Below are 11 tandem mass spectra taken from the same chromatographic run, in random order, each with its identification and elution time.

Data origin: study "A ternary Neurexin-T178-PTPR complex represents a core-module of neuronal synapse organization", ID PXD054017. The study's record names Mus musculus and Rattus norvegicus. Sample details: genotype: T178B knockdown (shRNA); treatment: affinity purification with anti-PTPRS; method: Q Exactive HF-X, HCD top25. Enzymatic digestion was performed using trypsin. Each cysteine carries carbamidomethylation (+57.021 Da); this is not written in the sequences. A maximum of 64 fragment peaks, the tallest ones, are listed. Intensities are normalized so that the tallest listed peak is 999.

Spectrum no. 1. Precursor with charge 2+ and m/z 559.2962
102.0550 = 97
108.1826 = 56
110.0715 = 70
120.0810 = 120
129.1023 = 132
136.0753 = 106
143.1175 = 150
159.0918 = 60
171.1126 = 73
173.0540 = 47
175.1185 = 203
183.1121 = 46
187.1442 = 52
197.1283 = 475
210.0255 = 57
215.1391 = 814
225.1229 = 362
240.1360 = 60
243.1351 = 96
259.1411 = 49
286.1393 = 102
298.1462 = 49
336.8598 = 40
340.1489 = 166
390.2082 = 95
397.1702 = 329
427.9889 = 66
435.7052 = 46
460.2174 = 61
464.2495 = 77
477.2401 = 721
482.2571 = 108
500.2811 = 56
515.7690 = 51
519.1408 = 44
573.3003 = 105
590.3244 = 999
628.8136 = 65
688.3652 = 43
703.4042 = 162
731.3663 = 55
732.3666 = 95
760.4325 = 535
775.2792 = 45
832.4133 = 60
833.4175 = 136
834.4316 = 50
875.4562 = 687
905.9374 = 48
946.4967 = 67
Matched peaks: 175.1185 y1, 390.2082 y3, 477.2401 y4, 590.3244 y5, 703.4042 y6, 760.4325 y7, 875.4562 y8, 243.1351 b2, 259.1411 y2-17, 460.2174 y4-17, 573.3003 y5-17, 225.1229 b2-18, 340.1489 b3-18, 397.1702 b4-18, 102.0550 a1, 215.1391 a2, 143.1175 int GL-28, 171.1126 int GL, 173.0540 int DG, 286.1393 int LDG
Plausible peptides:
1. ELDGLLSNTR (prob. 0.99)
Retention time: 47.7 min

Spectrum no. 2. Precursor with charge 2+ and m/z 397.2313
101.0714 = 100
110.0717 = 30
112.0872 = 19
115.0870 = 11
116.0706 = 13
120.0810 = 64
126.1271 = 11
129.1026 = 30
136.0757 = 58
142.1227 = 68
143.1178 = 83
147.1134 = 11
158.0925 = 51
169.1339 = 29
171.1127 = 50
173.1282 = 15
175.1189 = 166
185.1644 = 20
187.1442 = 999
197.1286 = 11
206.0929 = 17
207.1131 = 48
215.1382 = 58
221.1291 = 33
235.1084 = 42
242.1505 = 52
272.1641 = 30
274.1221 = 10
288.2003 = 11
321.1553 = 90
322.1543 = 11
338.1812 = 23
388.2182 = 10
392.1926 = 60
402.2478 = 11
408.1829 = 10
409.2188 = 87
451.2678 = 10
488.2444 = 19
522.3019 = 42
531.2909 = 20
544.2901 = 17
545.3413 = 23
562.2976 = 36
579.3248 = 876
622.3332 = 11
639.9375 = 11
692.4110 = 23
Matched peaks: 175.1189 y1, 338.1812 y2, 409.2188 y3, 522.3019 y4, 579.3248 y5, 692.4110 y6, 215.1382 b2, 272.1641 b3, 158.0925 y1-17, 321.1553 y2-17, 392.1926 y3-17, 562.2976 y5-17, 197.1286 b2-18, 187.1442 a2, 143.1178 int IG-28, 171.1127 int IG, 207.1131 int AY-28, 235.1084 int AY, 242.1505 int GIA, 112.0872 immonium R-17, 136.0757 immonium Y
Plausible peptides:
1. TIGIAYR (prob. 0.98)
Retention time: 35.8 min

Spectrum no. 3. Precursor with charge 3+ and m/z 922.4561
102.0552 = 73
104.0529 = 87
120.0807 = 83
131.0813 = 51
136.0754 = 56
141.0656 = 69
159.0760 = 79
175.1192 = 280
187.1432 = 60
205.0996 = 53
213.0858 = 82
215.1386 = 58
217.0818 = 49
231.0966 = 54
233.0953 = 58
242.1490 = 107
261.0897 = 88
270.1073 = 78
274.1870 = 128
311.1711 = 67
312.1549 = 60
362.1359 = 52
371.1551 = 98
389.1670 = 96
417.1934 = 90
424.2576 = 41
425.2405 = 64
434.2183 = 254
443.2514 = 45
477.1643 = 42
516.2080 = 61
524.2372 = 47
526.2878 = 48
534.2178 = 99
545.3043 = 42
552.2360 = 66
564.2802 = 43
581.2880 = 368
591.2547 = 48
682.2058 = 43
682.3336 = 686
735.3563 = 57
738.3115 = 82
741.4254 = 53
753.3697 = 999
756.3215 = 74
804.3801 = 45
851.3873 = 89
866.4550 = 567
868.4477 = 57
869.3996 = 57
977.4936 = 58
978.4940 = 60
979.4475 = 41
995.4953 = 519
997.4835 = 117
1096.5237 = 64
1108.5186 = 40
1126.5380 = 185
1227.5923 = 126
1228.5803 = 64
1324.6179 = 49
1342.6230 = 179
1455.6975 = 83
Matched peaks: 175.1192 y1, 274.1870 y2, 434.2183 y3, 581.2880 y4, 682.3336 y5, 753.3697 y6, 866.4550 y7, 995.4953 y8, 1126.5380 y9, 1227.5923 y10, 1342.6230 y11, 1455.6975 y12, 159.0760 b2, 389.1670 b4, 552.2360 b5, 756.3215 b7, 869.3996 b8, 1096.5237 b10, 417.1934 y3-17, 735.3563 y6-18, 977.4936 y8-18, 1108.5186 y9-18, 1324.6179 y11-18, 141.0656 b2-18, 270.1073 b3-18, 371.1551 b4-18, 534.2178 b5-18, 738.3115 b7-18, 851.3873 b8-18, 979.4475 b9-18, 131.0813 a2, 524.2372 a5, 187.1432 int TL-28, 205.0996 int TM-28, 213.0858 int TE-18, 215.1386 int TL, 217.0818 int DT, 231.0966 int TE, 233.0953 int TM, 242.1490 int IQ, 261.0897 int ME, 362.1359 int TME, 443.2514 int TLLD, 477.1643 int DTME, 102.0552 immonium E, 104.0529 immonium M, 120.0807 immonium F, 136.0754 immonium Y, 978.4940 y8-18+i
Plausible peptides:
1. GTETYGFIQVTLLDTMELATFCVR (prob. 0.99)
Retention time: 81.4 min

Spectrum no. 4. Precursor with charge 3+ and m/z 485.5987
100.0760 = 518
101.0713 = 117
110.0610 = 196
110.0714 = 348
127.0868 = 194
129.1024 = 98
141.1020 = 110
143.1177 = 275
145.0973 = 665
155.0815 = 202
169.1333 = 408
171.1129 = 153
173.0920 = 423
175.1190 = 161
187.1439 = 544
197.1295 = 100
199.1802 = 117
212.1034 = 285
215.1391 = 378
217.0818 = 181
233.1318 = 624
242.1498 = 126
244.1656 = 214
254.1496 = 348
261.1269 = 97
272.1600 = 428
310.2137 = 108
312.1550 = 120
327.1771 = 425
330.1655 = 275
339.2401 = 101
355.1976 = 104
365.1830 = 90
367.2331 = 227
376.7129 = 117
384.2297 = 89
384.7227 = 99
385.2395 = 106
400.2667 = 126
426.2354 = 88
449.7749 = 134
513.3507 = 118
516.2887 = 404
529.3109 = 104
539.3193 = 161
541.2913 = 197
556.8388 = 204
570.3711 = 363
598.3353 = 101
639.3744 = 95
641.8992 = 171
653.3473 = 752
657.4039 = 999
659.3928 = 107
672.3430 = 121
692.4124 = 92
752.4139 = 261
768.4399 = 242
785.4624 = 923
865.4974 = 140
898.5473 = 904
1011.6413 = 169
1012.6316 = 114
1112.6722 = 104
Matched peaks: 175.1190 y1, 516.2887 y4, 653.3473 y5, 327.1771 y5^2, 752.4139 y6, 376.7129 y6^2, 865.4974 y7, 541.2913 y9^2, 261.1269 b2, 197.1295 b2-64, 310.2137 b3-64, 639.3744 b6-64, 233.1318 a2, 312.1550 int ISE-18, 330.1655 int ISE, 110.0714 immonium H
Plausible peptides:
1. M(+15.99)IISELVHNNLR (prob. 0.99)
Likely co-fragmented peptide: ATGLTILQSGIRPK, 3+, precursor 485.63. Ions: 173.0920 b2, 244.1656 y2, 400.2667 y3, 513.3507 y4, 570.3711 y5, 657.4039 y6, 785.4624 y7, 898.5473 y8, 1112.6722 y10
Retention time: 49.7 min

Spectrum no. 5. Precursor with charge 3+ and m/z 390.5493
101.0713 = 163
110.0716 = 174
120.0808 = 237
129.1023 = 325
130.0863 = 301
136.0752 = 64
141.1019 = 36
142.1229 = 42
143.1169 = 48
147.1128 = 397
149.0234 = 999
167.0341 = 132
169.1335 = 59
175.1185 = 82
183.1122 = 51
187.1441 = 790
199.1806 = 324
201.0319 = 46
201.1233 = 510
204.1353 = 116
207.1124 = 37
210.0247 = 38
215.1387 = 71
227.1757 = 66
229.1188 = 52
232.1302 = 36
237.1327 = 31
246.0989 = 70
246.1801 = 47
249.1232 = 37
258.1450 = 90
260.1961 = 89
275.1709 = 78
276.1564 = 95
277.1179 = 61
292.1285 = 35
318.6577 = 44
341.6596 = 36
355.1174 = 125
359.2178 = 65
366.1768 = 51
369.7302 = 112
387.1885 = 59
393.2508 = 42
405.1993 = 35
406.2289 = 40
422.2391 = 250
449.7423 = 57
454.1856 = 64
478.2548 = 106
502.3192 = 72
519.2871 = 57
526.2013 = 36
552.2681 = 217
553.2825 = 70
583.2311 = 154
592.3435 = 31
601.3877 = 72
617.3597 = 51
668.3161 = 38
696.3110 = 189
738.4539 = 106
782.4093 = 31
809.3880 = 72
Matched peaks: 147.1128 y1, 260.1961 y2, 187.1441 y3^2, 502.3192 y4, 601.3877 y5, 738.4539 y6, 369.7302 y6^2, 449.7423 y7^2, 478.2548 y8^2, 215.1387 b2, 668.3161 b6, 129.1023 y1-18, 130.0863 y1-17, 355.1174 int GCH, 366.1768 int HVE, 454.1856 int GCHV, 110.0716 immonium H
Plausible peptides:
1. TLGCHVEILK (prob. 0.99)
Retention time: 38.2 min

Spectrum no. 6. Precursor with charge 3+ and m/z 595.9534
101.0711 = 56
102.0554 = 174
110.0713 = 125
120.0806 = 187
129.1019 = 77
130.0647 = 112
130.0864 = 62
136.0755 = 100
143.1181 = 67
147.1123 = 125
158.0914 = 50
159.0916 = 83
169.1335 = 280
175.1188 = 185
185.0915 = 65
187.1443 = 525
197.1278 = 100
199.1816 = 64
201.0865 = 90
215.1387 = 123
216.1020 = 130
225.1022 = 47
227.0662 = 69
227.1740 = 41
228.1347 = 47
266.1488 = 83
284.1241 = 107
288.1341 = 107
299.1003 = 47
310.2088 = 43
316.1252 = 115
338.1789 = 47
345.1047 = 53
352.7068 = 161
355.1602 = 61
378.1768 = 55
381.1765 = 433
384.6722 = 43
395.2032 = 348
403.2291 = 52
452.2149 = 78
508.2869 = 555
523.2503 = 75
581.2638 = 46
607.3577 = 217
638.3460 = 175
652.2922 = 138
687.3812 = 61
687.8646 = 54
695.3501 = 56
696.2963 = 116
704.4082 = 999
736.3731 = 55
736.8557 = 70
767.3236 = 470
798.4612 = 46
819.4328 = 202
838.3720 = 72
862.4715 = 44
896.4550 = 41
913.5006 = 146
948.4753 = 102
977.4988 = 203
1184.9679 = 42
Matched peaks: 175.1188 y1, 338.1789 y2, 395.2032 y3, 508.2869 y4, 607.3577 y5, 704.4082 y6, 352.7068 y6^2, 819.4328 y7, 948.4753 y8, 316.1252 b2, 581.2638 b5, 696.2963 b6, 767.3236 b7, 838.3720 b8, 158.0914 y1-17, 378.1768 y3-17, 687.3812 y6-17, 288.1341 a2, 169.1335 int PV-28, 197.1278 int PV, 201.0865 int AE, 266.1488 int PPA, 284.1241 int PAD, 310.2088 int PVL, 355.1602 int PADA, 381.1765 int PPAD, 452.2149 int PPADA, 523.2503 int PPADAA, 102.0554 immonium E, 136.0755 immonium Y, 159.0916 immonium W
Plausible peptides:
1. WEPPADAAEDPVLGYR (prob. 0.99)
Retention time: 56.8 min

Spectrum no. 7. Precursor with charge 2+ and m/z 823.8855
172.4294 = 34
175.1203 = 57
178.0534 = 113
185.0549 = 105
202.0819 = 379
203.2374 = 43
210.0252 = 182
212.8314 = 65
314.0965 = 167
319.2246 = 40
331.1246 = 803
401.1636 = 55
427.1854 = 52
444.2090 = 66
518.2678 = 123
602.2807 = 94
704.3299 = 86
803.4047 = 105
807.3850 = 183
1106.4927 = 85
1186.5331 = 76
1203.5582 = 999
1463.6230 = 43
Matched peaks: 175.1203 y1, 518.2678 y4, 704.3299 y6, 803.4047 y7, 1203.5582 y11, 602.2807 y11^2, 202.0819 b2, 331.1246 b3, 444.2090 b4, 1186.5331 y11-17, 185.0549 b2-17, 314.0965 b3-17, 427.1854 b4-17, 401.1636 int PSTD
Plausible peptides:
1. SNEIPSTDVADQTNR (prob. 0.99)
Retention time: 33.9 min

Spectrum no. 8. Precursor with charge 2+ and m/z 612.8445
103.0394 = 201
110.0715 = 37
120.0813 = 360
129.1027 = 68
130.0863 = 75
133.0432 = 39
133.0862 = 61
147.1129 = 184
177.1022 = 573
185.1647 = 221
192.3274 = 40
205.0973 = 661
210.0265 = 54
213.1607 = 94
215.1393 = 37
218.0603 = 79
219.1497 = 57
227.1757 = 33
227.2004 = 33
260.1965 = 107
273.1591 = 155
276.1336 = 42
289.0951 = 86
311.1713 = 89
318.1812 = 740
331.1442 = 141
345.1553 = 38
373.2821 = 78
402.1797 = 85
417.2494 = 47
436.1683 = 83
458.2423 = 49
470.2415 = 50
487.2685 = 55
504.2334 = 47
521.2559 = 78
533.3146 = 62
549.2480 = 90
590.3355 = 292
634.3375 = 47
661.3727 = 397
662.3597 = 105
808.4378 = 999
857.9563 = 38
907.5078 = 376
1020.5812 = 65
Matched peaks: 147.1129 y1, 260.1965 y2, 373.2821 y3, 533.3146 y4, 590.3355 y5, 661.3727 y6, 808.4378 y7, 907.5078 y8, 1020.5812 y9, 205.0973 b2, 318.1812 b3, 417.2494 b4, 129.1027 y1-18, 130.0863 y1-17, 177.1022 a2, 185.1647 int LV-28, 213.1607 int LV, 218.0603 int GC, 227.1757 int LL, 276.1336 int FAG, 289.0951 int AGC, 331.1442 int GCL, 402.1797 int AGCL, 436.1683 int FAGC, 120.0813 immonium F, 133.0432 immonium C(cam)
Plausible peptides:
1. GFLVFAGCLLK (prob. 0.99)
Retention time: 71.0 min

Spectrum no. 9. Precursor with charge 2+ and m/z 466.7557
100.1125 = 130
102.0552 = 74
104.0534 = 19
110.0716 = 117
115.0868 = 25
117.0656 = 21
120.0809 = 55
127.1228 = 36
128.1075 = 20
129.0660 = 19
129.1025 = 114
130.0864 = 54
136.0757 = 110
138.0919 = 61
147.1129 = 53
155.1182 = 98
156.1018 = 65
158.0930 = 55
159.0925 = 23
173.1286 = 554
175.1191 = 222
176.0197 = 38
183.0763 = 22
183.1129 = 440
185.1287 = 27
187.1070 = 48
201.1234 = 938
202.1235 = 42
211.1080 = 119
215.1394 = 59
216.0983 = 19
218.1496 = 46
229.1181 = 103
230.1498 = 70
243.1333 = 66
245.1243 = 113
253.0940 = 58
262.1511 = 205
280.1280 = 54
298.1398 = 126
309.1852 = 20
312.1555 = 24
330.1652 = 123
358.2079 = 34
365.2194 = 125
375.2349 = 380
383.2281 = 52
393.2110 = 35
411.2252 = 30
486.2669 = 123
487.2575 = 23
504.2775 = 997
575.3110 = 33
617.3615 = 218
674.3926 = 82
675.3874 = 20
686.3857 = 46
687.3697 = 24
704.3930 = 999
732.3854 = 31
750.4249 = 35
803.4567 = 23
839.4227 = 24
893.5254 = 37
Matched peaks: 175.1191 y1, 262.1511 y2, 375.2349 y3, 504.2775 y4, 617.3615 y5, 309.1852 y5^2, 704.3930 y6, 803.4567 y7, 229.1181 b2, 158.0930 y1-17, 245.1243 y2-17, 358.2079 y3-17, 486.2669 y4-18, 686.3857 y6-18, 687.3697 y6-17, 211.1080 b2-18, 298.1398 b3-18, 411.2252 b4-18, 102.0552 a1, 201.1234 a2, 187.1070 int VS, 215.1394 int IE-28, 243.1333 int IE, 312.1555 int SIE-18, 330.1652 int SIE
Plausible peptides:
1. EVSIEISR (prob. 0.99)
Retention time: 38.1 min

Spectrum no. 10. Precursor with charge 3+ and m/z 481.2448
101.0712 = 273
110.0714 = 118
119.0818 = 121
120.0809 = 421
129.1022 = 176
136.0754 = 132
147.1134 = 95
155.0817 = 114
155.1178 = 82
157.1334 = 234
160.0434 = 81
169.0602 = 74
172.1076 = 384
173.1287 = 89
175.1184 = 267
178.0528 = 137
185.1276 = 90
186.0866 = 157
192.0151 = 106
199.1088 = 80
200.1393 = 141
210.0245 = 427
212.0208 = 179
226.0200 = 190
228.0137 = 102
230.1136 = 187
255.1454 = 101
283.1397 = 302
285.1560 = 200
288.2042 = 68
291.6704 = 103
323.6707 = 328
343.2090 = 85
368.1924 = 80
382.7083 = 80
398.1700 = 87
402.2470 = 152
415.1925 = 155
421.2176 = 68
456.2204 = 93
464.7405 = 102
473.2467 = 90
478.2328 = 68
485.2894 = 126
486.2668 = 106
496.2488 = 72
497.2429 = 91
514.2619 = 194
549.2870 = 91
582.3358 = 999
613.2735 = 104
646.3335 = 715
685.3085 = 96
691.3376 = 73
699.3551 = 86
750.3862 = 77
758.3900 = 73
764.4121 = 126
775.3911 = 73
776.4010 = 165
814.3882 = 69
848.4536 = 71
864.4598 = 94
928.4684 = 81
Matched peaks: 175.1184 y1, 288.2042 y2, 402.2470 y3, 549.2870 y4, 646.3335 y5, 323.6707 y5^2, 928.4684 y8, 464.7405 y8^2, 230.1136 b2, 415.1925 b4, 514.2619 b5, 582.3358 y5-64, 291.6704 y5-64^2, 814.3882 y7-17, 456.2204 y8-17^2, 398.1700 b4-17, 496.2488 b5-18, 497.2429 b5-17, 486.2668 a5, 283.1397 int PGQ, 285.1560 int QGV, 101.0712 immonium Q
Plausible peptides:
1. TQQGVPGQPM(+15.99)NLR (prob. 0.99)
Retention time: 30.1 min

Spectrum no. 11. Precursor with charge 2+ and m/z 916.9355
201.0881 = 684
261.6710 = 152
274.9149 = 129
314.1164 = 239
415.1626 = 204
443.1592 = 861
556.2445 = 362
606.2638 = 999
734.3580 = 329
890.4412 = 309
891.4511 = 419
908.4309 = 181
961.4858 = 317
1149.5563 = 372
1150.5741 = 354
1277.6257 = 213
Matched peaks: 606.2638 y5, 734.3580 y6, 890.4412 y8, 961.4858 y9, 1149.5563 y11, 1277.6257 y12, 314.1164 b3, 443.1592 b4, 556.2445 b5, 415.1626 a4, 908.4309 p-17^2, 201.0881 int AE
Plausible peptides:
1. (-17.03)-QMAEIQSTAGVKPSCSR (prob. 0.99)
Retention time: 43.3 min